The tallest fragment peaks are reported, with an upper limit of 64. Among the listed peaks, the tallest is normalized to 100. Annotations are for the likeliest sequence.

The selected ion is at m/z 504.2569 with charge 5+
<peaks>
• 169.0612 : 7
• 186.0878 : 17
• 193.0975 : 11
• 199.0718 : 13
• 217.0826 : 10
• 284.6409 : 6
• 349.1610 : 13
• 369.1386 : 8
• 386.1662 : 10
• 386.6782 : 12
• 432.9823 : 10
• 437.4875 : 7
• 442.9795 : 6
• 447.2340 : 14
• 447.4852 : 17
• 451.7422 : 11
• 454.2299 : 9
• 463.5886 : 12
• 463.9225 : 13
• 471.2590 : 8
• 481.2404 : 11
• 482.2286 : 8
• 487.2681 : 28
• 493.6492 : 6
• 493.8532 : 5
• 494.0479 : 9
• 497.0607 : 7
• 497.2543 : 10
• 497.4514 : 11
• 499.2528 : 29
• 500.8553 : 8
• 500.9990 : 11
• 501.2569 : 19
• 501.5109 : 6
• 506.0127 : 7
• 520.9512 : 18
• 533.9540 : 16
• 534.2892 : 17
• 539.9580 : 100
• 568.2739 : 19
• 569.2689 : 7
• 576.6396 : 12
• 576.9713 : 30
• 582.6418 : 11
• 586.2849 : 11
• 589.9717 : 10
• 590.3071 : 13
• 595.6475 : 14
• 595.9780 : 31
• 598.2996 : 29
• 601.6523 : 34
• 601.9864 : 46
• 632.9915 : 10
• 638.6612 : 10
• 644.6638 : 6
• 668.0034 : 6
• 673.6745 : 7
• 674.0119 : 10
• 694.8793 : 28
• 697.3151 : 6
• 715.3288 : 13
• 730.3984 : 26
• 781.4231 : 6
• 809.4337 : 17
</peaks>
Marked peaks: 186.0878 internal-GQ, 199.0718 internal-SE-H2O, 217.0826 internal-SE, 369.1386 b4-NH3, 386.1662 b4, 463.5886 y11(3+), 463.9225 y11(3+) M+1, 471.2590 a5, 481.2404 b5-H2O, 482.2286 b5-NH3, 487.2681 y12(3+), 499.2528 b5, 500.8553 precursor-NH3(5+), 520.9512 y13(3+), 539.9580 y14(3+), 568.2739 b6-H2O, 582.6418 y15(3+), 586.2849 b6, 601.6523 y16(3+), 601.9864 y16(3+) M+1, 644.6638 y17(3+), 673.6745 y18(3+), 674.0119 y18(3+) M+1, 694.8793 y11(2+), 697.3151 b7-H2O, 715.3288 b7, 730.3984 y12(2+), 809.4337 y14(2+)
Candidates, best first:
* QEAGISEGQGTAGEEEEKKKQKR [strong]
Molecular formula: C102H173N33O41; Matched intensity: 55%; Backbone bonds with an ion: 9 of 22; Source protein: Density-regulated protein (DENR, O43583); Protein's organism: Homo sapiens; Stretches of unproven order: Q1-G4, G13-R23

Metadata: The sample material stems from Homo sapiens. Protein cleavage by trypsin. The fragments were produced by HCD.